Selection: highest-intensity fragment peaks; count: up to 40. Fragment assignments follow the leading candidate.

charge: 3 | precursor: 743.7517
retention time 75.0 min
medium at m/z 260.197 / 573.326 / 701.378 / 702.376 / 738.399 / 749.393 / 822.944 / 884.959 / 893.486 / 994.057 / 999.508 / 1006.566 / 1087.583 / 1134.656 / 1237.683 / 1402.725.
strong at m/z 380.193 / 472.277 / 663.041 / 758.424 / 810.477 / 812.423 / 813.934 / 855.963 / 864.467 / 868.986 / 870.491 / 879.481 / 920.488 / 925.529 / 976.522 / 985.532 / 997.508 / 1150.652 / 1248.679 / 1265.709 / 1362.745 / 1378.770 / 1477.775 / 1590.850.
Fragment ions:
* 260.197 = y2 +LK
* 472.277 = y4 +PD
* 810.477 = y8
* 868.986 = y16++
* 925.529 = y17++ +L
* 994.057 = y18++ +H
* 663.041 = y18+++
* 380.193 = b3 +ELH
* 822.944 = b15++
* 879.481 = b16++ +L
* 985.532 = b18++ +PD
* 1134.656 = y11-H2O
* 701.378 = b12-H2O++
* 813.934 = b15-H2O++
* 976.522 = b18-H2O++
Proposed peptide: ELHLDNNKLSRVPAGLPDLK (0.90)
PTMs: none | Matched intensity: 40% | Bonds covered: 7 of 19 | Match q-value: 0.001 | Source protein: Biglycan (Bgn, P28653) | Residues: 282-301 | Species: Mus musculus | Order not shown by the fragments: E1-L2, D5-V12, P13-G15, P17-D18, L19-K20

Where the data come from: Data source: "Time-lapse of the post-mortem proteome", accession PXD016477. Organism(s): Mus musculus. Sample conditions: strain: CBB6F1; material: mandible (dentary); genotype: wild type; treatment: post-mortem at 21 °C; time: 24 h post-mortem. Proteolysis: trypsin. Measurements were performed with Q Exactive as the instrument.